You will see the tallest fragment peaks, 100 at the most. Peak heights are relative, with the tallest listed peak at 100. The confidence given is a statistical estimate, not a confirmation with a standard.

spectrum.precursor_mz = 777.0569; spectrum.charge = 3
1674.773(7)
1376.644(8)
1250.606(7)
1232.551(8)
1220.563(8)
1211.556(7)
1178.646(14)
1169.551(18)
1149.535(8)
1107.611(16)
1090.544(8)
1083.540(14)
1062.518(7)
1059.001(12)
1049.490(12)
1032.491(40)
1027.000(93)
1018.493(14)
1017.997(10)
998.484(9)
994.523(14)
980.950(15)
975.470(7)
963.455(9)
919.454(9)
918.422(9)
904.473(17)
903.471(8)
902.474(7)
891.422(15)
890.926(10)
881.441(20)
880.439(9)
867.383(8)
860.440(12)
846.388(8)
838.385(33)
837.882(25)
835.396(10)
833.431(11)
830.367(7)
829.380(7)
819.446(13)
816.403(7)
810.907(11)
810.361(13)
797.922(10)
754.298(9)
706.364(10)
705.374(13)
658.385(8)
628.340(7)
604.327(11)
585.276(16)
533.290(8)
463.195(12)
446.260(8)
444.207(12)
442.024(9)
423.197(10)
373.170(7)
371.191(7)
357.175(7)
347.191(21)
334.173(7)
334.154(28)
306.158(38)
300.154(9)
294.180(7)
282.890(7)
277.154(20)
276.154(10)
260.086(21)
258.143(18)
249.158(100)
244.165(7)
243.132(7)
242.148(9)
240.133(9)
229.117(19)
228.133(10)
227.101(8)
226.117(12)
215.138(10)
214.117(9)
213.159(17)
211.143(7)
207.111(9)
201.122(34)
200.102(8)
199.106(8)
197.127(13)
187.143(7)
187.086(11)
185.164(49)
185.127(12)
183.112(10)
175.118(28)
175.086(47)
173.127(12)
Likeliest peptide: YLGGTEDRIIC(cam)FAQTASVAEK
Probability: 99%
Also possible: -
Modified residues: carbamidomethylation on C11; Elemental formula: C101H161N27O34S; Theoretical neutral mass: 2328.1420 Da; Precursor mass error: +2.9 ppm; Intensity explained: 29%; Protein's organism: Sparus aurata; Residues whose order the peaks leave open: G4-T5, E6-I10, C11-F12, E20-K21
What each peak is:
  228.133 int. LGG
  249.158 a_2
  258.143 y_2-H2O
  276.154 y_2
  277.154 b_2
  300.154 int. VAE
  334.173 b_3
  347.191 y_3
  446.260 y_4
  533.290 y_5
  604.327 y_6
  705.374 y_7
  816.403 y_8-NH3
  833.431 y_8
  904.473 y_9
  919.454 y_16++
  998.484 y_18++
  1017.997 y_19-H2O++
  1018.493 b_19-H2O++
  1027.000 y_19++
  1083.540 y_20++
  1211.556 y_11

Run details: The specimen is from Sparus aurata. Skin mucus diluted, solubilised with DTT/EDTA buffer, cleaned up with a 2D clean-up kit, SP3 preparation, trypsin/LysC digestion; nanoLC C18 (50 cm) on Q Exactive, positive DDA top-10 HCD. Proteins were proteolysed with trypsin. Instrument | Q Exactive.